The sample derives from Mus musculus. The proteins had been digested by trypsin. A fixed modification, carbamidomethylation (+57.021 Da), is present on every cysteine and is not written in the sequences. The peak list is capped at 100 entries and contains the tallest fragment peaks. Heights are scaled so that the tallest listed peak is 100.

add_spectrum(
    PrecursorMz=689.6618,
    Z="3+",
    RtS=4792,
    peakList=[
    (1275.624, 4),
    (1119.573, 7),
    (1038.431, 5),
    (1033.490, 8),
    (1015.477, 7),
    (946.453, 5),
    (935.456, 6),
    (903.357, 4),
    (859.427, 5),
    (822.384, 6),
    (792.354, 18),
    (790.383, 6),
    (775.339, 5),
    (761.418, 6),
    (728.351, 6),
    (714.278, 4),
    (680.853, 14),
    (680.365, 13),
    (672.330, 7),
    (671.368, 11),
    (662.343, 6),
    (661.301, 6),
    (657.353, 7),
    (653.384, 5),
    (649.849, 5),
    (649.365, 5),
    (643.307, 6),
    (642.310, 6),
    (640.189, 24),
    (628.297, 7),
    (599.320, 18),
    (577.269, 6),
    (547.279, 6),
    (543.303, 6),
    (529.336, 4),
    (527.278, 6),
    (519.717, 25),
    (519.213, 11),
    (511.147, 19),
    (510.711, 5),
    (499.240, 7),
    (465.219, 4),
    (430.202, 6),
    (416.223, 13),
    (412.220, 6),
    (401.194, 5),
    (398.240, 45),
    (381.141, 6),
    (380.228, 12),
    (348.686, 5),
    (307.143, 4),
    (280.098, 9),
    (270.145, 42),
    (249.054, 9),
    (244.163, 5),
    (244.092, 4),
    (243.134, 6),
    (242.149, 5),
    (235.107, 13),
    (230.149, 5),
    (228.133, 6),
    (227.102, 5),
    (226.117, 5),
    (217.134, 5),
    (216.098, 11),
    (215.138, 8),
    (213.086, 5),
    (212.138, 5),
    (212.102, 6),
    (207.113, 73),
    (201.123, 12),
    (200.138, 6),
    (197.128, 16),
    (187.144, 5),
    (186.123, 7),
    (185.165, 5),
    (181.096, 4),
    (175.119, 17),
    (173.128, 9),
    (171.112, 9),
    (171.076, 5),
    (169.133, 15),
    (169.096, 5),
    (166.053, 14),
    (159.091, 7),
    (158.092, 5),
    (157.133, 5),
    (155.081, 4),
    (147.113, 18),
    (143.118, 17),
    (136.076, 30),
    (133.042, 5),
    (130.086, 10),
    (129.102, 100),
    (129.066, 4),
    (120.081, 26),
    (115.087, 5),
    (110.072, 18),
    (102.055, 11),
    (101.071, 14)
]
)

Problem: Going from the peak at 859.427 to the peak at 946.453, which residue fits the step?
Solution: For a gap of 87.026, the match is serine (S), with residue mass 87.032.

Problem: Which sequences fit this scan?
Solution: GIGKENPYSSLEPVSQTNM[Oxidation] (firm, 99%)

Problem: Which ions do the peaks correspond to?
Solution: imm. Q at 101.07 | imm. E at 102.06 | imm. Y at 136.08 | a(2) at 143.12 | y(1) at 166.05 | b(2) at 171.11 | a(3) at 200.14 | y(2)-CH4SO at 216.10 | b(3) at 228.13 | y(2) at 280.10 | b(7)(2+) at 348.69 | y(3) at 381.14 | b(9)-NH3(2+) at 465.22 | b(6) at 599.32 | y(7)-CH4SO at 728.35 | y(7) at 792.35 | b(8) at 859.43 | b(9) at 946.45 | b(10)-H2O at 1015.48 | b(10) at 1033.49 | b(12) at 1275.62

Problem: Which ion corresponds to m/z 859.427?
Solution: It is b(8) at m/z 859.427: the first 8 residues (GIGKENPY), charge 1+.

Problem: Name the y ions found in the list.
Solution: y1, y2, y3 and y7.

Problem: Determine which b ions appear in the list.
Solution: b2, b3, b6, b7, b8, b9, b10 and b12.